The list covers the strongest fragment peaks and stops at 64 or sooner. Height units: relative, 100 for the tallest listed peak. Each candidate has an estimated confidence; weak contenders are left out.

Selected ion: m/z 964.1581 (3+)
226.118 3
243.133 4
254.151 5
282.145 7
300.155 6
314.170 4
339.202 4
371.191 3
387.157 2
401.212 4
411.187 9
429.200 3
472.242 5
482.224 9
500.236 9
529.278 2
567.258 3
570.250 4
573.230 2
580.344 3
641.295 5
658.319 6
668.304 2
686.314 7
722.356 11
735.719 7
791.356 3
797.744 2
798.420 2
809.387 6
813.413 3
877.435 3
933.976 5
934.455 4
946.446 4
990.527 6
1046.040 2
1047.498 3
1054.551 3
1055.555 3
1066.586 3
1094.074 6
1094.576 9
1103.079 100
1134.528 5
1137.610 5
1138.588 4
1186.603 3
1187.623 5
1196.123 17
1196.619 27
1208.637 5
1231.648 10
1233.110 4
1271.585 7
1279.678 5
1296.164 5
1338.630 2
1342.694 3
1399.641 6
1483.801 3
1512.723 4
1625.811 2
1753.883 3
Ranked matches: {"EGLEAWPQLLQLLQHSTHSPHSPER": "99%"}
Chemical formula: C128H196N38O39
Calculated mass: 2889.4522 Da
Mass error: +0.1 ppm
Intensity explained: 82%
From protein: Importin-4 (IPO4, Q8TEX9)
Location: 111-135
Organism: Homo sapiens
Measured neutral mass: 2889.452 Da
Stretches of unproven order: E1-L3, P20-S22, P23-R25
Peak identities:
  401.212 y3+
  722.356 y6+
  809.387 y7+
  946.446 y8+
  1047.498 y9+
  1134.528 y10+
  1271.585 y11+
  1399.641 y12+
  1512.723 y13+
  1625.811 y14+
  813.413 y14++
  1753.883 y15+
  877.435 y15++
  933.976 y16++
  990.527 y17++
  1054.551 y18++
  1103.079 y19++
  1196.123 y20++
  1231.648 y21++
  1296.164 y22++
  300.155 b3+
  429.200 b4+
  500.236 b5+
  686.314 b6+
  1137.610 b10+
  1046.040 y18-NH3++
  1094.074 y19-H2O++
  1094.576 y19-NH3++
  1187.623 y20-NH3++
  282.145 b3-H2O+
  411.187 b4-H2O+
  482.224 b5-H2O+
  668.304 b6-H2O+
  472.242 a5+
  658.319 a6+
  226.118 internal PQ
  243.133 internal LE
  314.170 internal LEA
  339.202 internal PQL
  371.191 internal GLEA
  580.344 internal PQLLQ
  1196.619 y20++ iso1

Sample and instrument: Sampled organism(s): Homo sapiens. The sample: run type: fraction series; strain: Hep3B; material: cells; health: hepatocellular carcinoma; method: Q Exactive, data-dependent LC-MS/MS; fraction: fraction 18. The data were collected using HCD fragmentation.